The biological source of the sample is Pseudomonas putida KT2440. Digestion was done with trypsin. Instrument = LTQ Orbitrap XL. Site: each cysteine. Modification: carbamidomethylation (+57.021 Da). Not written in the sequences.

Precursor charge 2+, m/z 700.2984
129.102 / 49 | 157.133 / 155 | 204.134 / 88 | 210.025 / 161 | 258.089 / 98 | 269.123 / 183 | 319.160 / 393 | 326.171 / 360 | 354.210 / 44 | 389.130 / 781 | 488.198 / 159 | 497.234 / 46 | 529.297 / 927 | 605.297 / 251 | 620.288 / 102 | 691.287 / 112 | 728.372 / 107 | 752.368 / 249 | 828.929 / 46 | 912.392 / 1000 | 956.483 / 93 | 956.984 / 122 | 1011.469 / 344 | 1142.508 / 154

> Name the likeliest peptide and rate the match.
CPMVCFSASGGAR
Chance of being right: 99%
Close rivals: none in contention

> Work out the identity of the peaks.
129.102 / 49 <?> | 157.133 / 155 <?> | 204.134 / 88 <?> | 210.025 / 161 <?> | 258.089 / 98 <b2> | 269.123 / 183 <?> | 319.160 / 393 <?> | 326.171 / 360 <?> | 354.210 / 44 <?> | 389.130 / 781 <b3> | 488.198 / 159 <b4> | 497.234 / 46 <y10-H2O++> | 529.297 / 927 <?> | 605.297 / 251 <y7> | 620.288 / 102 <y12++> | 691.287 / 112 <prec-H2O++> | 728.372 / 107 <?> | 752.368 / 249 <y8> | 828.929 / 46 <?> | 912.392 / 1000 <y9> | 956.483 / 93 <?> | 956.984 / 122 <?> | 1011.469 / 344 <y10> | 1142.508 / 154 <y11>